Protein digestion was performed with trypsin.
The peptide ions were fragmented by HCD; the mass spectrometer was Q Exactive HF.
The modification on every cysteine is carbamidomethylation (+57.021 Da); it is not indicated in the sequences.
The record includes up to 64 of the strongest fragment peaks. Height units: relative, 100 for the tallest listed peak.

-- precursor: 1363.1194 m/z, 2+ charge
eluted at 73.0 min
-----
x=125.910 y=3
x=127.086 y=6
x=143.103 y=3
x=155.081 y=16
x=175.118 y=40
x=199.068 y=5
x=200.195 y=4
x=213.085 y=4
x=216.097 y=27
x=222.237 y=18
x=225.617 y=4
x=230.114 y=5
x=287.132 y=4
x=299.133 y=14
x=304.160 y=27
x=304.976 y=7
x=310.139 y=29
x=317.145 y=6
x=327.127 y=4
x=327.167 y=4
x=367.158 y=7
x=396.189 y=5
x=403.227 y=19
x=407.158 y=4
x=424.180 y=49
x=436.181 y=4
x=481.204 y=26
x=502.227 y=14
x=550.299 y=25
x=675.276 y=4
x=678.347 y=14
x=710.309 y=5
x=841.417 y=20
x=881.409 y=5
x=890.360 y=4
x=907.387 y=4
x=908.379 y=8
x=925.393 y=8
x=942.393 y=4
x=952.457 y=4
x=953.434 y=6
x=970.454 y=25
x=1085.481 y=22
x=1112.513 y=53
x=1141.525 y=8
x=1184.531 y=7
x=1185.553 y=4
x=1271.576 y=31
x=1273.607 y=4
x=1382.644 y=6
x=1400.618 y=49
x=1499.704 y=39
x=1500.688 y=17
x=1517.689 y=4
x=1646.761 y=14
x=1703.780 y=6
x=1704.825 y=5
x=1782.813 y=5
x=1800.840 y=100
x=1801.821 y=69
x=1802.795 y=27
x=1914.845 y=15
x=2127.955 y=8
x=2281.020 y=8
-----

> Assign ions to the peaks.
127.086: internal GP-28; 155.081: internal GP; 175.118: y1; 199.068: b2-17; 213.085: internal PD; 216.097: b2; 230.114: internal QT; 287.132: y2-17; 299.133: b3-18; 304.160: y2; 310.139: internal PPD; 317.145: b3; 327.127: internal PDN; 367.158: internal GPPD; 403.227: y3; 424.180: internal PPDN; 481.204: internal PDNPG; 502.227: b5; 550.299: y4; 678.347: y5; 841.417: y6; 907.387: b9-18; 908.379: b9-17; 925.393: b9; 952.457: y7-18; 953.434: y7-17; 970.454: y7; 1085.481: y8; 1112.513: y19^2; 1184.531: y9; 1271.576: y10; 1382.644: y11-18; 1400.618: y11; 1499.704: y12; 1646.761: y13; 1703.780: y14; 1782.813: y15-18; 1800.840: y15; 1914.845: y16; 2281.020: y20

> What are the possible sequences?
SQTQGPPDNPGFVESVDEYQFVER [high]